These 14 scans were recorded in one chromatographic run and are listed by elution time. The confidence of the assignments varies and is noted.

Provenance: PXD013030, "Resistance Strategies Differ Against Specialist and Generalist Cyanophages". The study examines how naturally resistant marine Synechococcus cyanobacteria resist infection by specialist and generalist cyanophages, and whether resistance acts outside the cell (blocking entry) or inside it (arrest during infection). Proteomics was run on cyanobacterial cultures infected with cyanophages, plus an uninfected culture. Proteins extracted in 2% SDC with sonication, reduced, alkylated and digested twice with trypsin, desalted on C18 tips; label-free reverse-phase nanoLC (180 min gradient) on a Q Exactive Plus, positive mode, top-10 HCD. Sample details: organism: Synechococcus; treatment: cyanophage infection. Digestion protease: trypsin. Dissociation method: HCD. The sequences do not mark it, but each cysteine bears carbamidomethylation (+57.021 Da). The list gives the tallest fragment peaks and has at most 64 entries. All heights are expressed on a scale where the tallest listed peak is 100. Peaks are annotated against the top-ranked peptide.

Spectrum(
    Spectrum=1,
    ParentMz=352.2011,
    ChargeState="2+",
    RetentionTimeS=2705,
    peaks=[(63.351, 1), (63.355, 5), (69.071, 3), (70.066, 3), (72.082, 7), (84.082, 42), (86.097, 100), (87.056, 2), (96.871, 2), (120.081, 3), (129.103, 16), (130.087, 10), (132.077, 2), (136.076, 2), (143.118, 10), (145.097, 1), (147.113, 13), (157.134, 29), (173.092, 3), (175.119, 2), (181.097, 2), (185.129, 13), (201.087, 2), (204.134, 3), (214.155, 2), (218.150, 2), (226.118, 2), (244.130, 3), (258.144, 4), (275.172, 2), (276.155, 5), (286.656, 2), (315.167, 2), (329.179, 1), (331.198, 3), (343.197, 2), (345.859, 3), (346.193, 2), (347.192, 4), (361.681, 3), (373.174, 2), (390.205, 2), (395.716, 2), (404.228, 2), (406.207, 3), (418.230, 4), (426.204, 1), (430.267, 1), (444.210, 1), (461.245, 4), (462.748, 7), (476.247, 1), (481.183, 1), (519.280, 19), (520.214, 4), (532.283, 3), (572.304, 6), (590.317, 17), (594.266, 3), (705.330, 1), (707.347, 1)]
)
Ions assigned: 84.082: imm K-NH3 | 86.097: imm L/I | 129.103: y1-H2O | 130.087: y1-NH3 | 145.097: int(AT-CO) | 147.113: y1 | 157.134: a2 | 173.092: int(AT) | 185.129: b2 | 201.087: int(AE) | 226.118: int(ATA-H2O) | 244.130: int(ATA) | 258.144: y2-H2O | 276.155: y2 | 286.656: y6-H2O²⁺ | 315.167: int(ATAA) | 329.179: y3-H2O | 343.197: p-H2O²⁺ | 347.192: y3 | 373.174: int(TAAE) | 418.230: y4 | 519.280: y5 | 572.304: y6-H2O | 590.317: y6
Match: IATAAEK (0.90)
PTMs: none; Precursor error: -5.1 ppm; Matched intensity: 75%; Residues whose order the peaks leave open: none

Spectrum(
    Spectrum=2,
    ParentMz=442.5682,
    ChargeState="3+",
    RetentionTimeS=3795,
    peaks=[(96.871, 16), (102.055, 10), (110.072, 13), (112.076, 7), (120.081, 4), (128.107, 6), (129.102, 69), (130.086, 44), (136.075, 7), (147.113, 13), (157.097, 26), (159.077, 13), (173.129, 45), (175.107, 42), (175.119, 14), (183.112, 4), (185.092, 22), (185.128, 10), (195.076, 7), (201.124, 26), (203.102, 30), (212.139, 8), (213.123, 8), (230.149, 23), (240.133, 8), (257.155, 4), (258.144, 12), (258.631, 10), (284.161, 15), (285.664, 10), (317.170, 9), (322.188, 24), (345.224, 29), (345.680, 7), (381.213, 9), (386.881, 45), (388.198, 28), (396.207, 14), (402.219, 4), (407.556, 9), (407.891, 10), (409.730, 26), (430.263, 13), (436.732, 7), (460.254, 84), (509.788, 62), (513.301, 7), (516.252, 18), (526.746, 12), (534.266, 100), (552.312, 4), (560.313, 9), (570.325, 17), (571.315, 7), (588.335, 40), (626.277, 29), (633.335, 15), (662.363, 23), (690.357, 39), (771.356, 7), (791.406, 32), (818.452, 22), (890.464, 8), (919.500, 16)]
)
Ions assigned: nothing assigned
Match: no confident match

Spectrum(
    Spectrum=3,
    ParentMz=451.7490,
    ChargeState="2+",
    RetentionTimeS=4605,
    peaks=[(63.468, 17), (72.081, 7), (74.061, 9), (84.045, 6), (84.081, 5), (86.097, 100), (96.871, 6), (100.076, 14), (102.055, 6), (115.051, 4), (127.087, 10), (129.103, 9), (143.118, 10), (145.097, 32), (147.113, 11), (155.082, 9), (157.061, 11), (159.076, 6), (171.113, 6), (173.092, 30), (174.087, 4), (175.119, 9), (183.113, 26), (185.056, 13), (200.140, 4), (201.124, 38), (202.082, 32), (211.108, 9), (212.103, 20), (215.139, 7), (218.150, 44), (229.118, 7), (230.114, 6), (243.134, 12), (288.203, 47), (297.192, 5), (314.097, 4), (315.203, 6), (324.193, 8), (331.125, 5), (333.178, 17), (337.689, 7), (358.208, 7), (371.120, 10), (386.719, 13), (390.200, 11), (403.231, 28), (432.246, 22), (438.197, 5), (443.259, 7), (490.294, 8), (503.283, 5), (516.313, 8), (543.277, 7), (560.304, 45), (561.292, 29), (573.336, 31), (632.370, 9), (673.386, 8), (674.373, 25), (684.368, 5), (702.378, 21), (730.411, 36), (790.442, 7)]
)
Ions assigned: 72.081: imm V | 84.045: imm E-H2O | 84.081: imm K-NH3 | 86.097: imm L/I | 102.055: a1 | 129.103: y1-H2O | 147.113: y1 | 200.140: y2-H2O | 201.124: a2 | 211.108: b2-H2O | 218.150: y2 | 229.118: b2 | 324.193: b3-H2O | 333.178: y3 | 337.689: y6²⁺ | 432.246: y4 | 543.277: y5-H2O | 561.292: y5 | 674.373: y6
Match: EVLEVDAK (0.90)
PTMs: none; Precursor error: +8.6 ppm; Matched intensity: 37%; Residues whose order the peaks leave open: E1-V2
Probably mixed in: SNEGIDLR/2 at m/z 452.23, with 175.119: y1 | 202.082: b2 | 288.203: y2 | 331.125: b3 | 403.231: y3 | 516.313: y4 | 573.336: y5 | 702.378: y6

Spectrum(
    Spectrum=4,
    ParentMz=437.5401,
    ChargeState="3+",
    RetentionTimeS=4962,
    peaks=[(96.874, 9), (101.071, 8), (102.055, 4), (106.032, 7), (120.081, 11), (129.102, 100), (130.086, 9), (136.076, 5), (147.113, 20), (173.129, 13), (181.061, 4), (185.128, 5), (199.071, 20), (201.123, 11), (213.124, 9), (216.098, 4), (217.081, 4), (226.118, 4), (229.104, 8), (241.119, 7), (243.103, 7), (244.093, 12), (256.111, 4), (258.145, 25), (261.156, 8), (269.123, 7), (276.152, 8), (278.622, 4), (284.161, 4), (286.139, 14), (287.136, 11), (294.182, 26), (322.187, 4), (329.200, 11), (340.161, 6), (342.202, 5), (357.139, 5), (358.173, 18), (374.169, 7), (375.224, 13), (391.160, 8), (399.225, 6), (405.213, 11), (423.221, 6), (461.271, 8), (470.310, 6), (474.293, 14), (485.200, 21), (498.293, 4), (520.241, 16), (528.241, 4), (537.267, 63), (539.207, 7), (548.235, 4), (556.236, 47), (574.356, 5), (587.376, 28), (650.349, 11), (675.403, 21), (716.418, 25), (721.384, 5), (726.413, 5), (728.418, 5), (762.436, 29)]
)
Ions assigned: nothing assigned
Match: unassigned

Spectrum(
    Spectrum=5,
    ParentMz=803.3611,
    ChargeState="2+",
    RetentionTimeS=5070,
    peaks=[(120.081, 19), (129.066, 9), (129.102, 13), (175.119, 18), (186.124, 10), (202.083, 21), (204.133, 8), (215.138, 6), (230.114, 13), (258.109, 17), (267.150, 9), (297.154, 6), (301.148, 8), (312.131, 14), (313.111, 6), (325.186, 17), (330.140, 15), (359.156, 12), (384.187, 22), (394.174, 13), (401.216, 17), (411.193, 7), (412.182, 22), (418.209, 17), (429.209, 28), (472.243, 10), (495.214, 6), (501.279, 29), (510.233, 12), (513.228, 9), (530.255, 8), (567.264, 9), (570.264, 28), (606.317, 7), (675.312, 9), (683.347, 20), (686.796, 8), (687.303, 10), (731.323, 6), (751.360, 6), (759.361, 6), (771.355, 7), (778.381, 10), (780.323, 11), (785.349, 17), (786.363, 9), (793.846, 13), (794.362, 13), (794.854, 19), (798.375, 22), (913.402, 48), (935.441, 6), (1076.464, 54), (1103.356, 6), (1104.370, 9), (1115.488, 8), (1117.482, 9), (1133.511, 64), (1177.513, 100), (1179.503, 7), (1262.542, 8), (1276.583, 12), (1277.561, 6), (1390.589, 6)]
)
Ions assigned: nothing assigned
Match: no reliable match

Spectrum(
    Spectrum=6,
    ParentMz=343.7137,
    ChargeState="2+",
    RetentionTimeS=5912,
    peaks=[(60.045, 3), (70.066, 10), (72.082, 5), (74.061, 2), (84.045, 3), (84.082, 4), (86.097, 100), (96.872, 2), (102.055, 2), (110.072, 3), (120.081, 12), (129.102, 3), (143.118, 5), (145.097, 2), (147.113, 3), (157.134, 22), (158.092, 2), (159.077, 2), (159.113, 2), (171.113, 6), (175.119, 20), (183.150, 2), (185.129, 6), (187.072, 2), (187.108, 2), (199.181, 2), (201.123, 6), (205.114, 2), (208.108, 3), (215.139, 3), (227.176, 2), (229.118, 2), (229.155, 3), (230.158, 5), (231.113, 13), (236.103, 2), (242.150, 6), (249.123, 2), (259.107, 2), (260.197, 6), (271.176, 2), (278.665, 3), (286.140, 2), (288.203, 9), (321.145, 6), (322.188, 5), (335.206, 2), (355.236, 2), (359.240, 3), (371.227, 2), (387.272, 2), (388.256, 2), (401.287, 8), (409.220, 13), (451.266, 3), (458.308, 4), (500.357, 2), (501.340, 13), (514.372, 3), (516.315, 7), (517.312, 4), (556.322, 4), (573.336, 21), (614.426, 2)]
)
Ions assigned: 84.045: imm Q-NH3 | 84.082: imm K-NH3 | 86.097: imm L/I | 129.102: y1-H2O | 143.118: a2 | 147.113: y1 | 171.113: b2 | 201.123: y2-NH3 | 242.150: int(LGA) | 271.176: a3 | 371.227: y4-NH3 | 388.256: y4 | 451.266: b5-H2O | 516.315: y5 | 573.336: y6
Match: LGQLGAK (0.55)

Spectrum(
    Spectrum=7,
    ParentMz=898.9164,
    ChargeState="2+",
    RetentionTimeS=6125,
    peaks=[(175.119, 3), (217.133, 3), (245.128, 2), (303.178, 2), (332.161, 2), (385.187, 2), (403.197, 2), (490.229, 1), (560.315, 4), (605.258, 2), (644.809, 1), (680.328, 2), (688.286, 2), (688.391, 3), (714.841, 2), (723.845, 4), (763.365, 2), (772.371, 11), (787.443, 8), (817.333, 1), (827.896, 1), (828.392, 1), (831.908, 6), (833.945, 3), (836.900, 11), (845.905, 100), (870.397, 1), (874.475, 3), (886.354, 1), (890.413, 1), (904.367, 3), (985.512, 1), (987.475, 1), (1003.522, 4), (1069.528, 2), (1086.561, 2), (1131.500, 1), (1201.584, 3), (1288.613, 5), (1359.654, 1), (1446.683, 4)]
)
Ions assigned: nothing assigned
Match: unknown

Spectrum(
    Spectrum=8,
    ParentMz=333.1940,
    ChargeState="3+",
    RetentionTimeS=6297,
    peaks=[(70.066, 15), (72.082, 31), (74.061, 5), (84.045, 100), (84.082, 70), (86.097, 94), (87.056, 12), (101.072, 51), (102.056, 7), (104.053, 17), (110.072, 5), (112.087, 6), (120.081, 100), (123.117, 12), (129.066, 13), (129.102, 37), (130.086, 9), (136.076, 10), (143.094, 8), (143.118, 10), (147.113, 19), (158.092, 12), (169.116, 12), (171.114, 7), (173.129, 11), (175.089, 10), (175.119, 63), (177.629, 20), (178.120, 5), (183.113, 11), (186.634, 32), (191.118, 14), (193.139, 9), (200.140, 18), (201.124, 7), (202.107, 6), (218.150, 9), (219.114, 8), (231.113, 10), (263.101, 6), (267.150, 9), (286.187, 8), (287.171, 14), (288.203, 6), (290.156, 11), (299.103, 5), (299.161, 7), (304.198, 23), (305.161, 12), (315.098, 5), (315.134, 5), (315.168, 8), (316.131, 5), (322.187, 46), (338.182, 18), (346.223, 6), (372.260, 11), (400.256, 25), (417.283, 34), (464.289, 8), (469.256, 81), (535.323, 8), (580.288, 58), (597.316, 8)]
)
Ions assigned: nothing assigned
Match: unknown

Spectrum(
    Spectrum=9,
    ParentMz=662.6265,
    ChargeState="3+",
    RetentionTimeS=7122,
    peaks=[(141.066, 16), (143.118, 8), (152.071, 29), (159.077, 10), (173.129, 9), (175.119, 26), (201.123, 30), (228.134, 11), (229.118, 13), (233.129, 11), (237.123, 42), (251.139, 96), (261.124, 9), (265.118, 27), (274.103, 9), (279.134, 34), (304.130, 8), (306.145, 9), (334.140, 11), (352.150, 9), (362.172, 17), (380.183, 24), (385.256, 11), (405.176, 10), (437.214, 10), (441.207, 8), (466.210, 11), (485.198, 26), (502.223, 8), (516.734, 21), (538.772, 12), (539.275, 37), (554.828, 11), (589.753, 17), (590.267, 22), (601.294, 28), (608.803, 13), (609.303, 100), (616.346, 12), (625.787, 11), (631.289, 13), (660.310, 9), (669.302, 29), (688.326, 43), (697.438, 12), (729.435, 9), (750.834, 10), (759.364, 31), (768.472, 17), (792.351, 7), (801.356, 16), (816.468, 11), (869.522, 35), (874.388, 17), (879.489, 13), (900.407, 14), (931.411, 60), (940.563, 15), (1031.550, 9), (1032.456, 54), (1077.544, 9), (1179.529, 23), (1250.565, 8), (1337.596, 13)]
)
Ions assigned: nothing assigned
Match: no reliable match

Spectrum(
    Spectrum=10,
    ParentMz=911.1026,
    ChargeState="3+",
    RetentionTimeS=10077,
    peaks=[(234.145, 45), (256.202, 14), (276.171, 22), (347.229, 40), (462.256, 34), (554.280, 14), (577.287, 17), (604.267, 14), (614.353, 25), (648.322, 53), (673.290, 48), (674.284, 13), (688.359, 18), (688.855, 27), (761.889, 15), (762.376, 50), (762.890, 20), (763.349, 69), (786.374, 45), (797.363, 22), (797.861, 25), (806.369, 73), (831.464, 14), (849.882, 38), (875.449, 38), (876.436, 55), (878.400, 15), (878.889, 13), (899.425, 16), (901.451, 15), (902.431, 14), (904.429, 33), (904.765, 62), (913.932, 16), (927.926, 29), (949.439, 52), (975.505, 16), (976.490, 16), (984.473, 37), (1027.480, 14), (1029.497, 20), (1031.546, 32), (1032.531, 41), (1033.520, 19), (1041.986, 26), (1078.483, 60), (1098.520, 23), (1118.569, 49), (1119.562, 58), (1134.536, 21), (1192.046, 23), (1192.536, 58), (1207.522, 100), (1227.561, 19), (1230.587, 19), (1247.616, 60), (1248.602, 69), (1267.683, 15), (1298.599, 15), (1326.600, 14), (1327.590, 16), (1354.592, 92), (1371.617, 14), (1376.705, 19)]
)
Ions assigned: nothing assigned
Match: not identified
Seems to contain ions of: TREGNDLYEEFKESGVINADDLSK/3 at m/z 910.44, with 234.145: y2 | 347.229: y3 | 462.256: y4 | 577.287: y5 | 648.322: y6 | 673.290: b6 | 786.374: b7 | 875.449: y8 | 949.439: b8 | 1078.483: b9 | 1118.569: y11 | 1207.522: b10 | 1247.616: y12 | 1354.592: b11

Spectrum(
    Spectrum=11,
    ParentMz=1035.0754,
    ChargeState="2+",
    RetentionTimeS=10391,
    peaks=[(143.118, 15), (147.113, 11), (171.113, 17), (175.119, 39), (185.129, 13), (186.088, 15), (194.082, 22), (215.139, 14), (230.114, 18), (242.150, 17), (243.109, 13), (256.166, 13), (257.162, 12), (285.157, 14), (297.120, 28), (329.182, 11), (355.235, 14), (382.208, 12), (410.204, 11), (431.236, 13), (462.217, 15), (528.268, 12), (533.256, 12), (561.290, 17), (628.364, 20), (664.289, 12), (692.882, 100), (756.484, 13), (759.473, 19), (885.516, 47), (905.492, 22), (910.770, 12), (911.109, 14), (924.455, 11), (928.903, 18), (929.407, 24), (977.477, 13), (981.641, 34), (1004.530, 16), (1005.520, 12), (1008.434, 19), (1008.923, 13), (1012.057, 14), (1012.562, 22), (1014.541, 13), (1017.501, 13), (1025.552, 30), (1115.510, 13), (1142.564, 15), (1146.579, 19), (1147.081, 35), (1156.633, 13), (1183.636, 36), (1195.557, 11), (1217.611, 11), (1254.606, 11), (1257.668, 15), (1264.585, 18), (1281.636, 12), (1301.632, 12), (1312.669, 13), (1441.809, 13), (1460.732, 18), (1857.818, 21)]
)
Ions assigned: nothing assigned
Match: no confident match

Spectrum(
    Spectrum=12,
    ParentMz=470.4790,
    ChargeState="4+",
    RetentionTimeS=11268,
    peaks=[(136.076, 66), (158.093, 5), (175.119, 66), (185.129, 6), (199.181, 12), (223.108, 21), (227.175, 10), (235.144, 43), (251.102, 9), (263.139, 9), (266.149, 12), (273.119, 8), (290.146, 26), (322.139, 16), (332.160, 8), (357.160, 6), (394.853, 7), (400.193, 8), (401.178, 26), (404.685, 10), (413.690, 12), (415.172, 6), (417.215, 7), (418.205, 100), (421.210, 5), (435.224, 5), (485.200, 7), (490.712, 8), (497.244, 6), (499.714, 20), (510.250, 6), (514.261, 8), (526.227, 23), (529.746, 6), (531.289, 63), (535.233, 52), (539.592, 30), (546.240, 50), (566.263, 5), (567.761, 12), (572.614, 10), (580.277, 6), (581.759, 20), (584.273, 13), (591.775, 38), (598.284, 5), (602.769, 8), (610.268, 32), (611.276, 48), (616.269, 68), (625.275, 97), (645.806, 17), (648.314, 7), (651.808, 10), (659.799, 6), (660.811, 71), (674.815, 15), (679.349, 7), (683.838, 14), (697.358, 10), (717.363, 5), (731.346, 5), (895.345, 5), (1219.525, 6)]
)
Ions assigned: nothing assigned
Match: no reliable match

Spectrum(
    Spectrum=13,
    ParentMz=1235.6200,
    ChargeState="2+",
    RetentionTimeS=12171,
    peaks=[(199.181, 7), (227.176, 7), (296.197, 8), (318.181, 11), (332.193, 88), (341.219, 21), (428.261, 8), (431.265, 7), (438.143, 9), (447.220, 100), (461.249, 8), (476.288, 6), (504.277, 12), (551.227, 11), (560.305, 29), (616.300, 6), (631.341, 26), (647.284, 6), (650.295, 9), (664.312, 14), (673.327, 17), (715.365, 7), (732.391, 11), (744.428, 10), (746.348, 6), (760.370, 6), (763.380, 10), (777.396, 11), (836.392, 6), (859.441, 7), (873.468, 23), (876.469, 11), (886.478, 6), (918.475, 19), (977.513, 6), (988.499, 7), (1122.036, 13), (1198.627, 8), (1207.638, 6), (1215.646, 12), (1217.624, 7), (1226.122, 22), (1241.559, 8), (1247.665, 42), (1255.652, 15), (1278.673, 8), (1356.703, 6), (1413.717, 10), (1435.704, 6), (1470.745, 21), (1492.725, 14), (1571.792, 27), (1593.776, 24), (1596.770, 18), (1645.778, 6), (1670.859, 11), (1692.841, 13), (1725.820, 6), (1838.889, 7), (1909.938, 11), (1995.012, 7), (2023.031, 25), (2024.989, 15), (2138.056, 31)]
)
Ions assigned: nothing assigned
Match: unknown

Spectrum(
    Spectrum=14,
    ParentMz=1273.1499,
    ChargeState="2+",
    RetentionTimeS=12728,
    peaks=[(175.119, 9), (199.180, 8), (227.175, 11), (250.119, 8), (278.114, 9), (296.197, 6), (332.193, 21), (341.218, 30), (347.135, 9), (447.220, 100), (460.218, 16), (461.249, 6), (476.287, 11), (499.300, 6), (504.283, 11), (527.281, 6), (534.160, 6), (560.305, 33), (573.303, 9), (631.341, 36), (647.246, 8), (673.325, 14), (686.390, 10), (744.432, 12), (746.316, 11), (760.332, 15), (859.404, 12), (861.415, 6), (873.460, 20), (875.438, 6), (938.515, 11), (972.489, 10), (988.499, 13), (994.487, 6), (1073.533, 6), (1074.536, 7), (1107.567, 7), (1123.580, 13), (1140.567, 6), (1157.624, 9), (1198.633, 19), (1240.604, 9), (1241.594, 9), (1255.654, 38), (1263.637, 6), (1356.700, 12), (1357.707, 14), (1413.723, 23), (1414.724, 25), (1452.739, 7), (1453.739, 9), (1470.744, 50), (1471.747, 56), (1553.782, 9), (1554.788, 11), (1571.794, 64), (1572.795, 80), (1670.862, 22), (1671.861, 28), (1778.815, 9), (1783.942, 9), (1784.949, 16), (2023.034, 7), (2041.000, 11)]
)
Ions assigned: nothing assigned
Match: not identified